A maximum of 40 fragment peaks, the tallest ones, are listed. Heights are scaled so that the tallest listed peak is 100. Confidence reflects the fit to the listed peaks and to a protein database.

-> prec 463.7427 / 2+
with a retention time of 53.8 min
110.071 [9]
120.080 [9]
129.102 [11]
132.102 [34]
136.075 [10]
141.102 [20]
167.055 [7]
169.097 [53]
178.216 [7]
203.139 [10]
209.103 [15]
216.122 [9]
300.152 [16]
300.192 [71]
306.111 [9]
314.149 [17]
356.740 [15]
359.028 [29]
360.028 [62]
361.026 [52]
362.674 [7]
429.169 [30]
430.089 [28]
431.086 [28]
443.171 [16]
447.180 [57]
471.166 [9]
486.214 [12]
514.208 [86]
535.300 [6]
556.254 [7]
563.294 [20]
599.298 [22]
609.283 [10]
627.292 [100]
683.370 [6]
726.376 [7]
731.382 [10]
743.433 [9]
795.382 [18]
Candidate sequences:
#1 AHSM[Oxidation]ALPAL | high
Elemental formula: C40H67N11O12S
Error: +1.8 ppm
Intensity explained: 57%
Protein: Cytokine receptor common subunit beta (CSF2RB, P32927)
Residues: 394-402
Protein's organism: Homo sapiens
Stretches of unproven order: A1-H2, S3-M4
Identified fragments:
110.07,H immonium
132.10,y1
141.10,int PA-CO
169.10,int PA
203.14,y2
209.10,b2
300.19,y3
306.11,int SM[Oxidation]A
314.15,b6(2+)
362.67,b7(2+)
443.17,b4
486.21,a5
514.21,b5
563.29,b6-CH4SO
599.30,a6
609.28,b6-H2O
627.29,b6
731.38,b8-CH4SO
795.38,b8

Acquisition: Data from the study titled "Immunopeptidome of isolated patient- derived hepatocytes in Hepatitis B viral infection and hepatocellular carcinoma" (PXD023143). Organism(s): Homo sapiens. Sample conditions: extract: HLA-I bound peptides (immunoprecipitation). Peptides analyzed as is, no protease digest. The mass spectrometer used was Orbitrap Fusion Lumos, with HCD as the fragmentation method.